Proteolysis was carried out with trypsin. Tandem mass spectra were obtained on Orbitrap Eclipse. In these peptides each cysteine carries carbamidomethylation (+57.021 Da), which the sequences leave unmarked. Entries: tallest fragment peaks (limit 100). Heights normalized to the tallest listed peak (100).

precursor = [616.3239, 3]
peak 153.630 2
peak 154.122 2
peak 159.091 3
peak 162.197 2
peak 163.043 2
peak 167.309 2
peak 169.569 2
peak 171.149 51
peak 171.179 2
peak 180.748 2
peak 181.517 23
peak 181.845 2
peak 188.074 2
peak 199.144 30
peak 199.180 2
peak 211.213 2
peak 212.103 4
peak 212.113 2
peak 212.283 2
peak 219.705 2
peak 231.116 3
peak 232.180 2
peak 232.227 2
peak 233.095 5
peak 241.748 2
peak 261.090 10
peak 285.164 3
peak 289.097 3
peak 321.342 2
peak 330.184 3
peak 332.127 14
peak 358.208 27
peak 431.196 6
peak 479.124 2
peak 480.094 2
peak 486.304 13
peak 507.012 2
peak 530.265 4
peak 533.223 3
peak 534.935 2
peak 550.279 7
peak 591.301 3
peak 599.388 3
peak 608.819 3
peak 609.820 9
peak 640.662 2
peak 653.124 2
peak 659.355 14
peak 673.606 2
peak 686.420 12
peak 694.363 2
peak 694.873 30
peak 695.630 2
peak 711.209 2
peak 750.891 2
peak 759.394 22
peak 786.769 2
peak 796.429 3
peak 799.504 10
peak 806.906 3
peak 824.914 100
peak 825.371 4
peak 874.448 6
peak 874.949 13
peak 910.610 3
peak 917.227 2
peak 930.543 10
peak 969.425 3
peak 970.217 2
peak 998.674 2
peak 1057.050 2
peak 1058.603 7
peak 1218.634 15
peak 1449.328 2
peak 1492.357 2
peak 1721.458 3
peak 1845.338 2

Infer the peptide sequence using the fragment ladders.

Since the precursor at m/z 616.3239 has charge 3+, its neutral mass is 1845.950 Da.

The y series is read from the C-terminus and starts from water plus a proton (19.018):
y(n) 358.208: +339.190 = a gap (residues unknown)
y(n) 486.304: +128.096 = K
y(n) 599.388: +113.084 = L/I
y(n) 686.420: +87.032 = S
y(n) 799.504: +113.084 = L/I
y(n) 930.543: +131.039 = M
y(n) 1058.603: +128.060 = Q
y(n) 1218.634: +160.031 = C(+57.02)
Subtracting the last y ion from MH+: 628.32 = a gap (residues unknown)

b-ion ladder, read starting at the N-terminus, from a single proton (1.007):
b2 199.144: +198.137 = possibly V + V
b3 330.184: +131.040 = M
b5 530.265: +200.081 = possibly A + E

Between the cleavages of b 530.265 and y 1218.634, by the precursor mass: 99.07 = V

Sequence with mass gaps: <198.137>M<200.081>VCQMLSLK<339.190>. L = Leu or Ile.

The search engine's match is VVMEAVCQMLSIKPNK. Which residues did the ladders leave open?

198.137: VV, 198.137 by calculation
200.081: EA, 200.080 by calculation
339.190: PNK, 339.191 by calculation
The peptide's calculated mass is 1845.951 Da.

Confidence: 0.99
Assignments:
a2+: 171.149
b2+: 199.144
int PN: 212.103
int VM: 231.116
int ME-CO: 233.095
int ME: 261.090
int CQ: 289.097
b3+: 330.184
int MEA: 332.127
y3+: 358.208
int VMEA: 431.196
y4+: 486.304
b5+: 530.265
int CQML: 533.223
y14+++: 550.279
y5+: 599.388
y10++: 609.820
y11++: 659.355
y6+: 686.420
y12++: 694.873
y13++: 759.394
y7+: 799.504
y14++: 824.914
y15++: 874.448
y8+: 930.543
y9+: 1058.603
y10+: 1218.634